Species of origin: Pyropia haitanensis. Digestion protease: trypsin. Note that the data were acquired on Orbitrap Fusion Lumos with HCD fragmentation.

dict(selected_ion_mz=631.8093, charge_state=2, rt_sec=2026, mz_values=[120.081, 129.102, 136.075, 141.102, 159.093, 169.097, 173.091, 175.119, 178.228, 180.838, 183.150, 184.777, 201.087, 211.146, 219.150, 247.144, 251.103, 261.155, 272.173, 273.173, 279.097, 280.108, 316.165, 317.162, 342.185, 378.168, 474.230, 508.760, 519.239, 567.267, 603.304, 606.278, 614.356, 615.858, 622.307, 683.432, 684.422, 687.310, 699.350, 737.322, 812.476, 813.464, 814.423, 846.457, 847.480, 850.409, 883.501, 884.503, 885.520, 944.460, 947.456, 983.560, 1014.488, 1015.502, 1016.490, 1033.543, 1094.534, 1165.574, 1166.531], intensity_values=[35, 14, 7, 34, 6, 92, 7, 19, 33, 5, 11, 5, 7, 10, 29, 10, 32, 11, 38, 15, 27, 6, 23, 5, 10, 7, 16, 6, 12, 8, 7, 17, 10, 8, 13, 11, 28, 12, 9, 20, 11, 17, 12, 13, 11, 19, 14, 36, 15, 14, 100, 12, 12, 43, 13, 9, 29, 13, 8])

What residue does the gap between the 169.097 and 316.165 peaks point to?
gap=147.068; residue=phenylalanine (F); residue mass=147.068

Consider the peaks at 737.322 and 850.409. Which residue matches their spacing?
The gap is 113.087, which matches leucine or isoleucine (L/I), residue mass 113.084.

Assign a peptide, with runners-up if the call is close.
PAFPIMSEENK
Confidence: near certain, 99%

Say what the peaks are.
imm(F) 120.081, y1-H2O 129.102, a2 141.102, b2 169.097, y2 261.155, b3 316.165, PIM internal 342.185, y8^2+ 474.230, y4 519.239, y5 606.278, PIMSEE internal 687.310, y6 737.322, y7 850.409, y8 947.456, y9 1094.534, y10 1165.574

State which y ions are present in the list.
y2, y4, y5, y6, y7, y8, y9 and y10.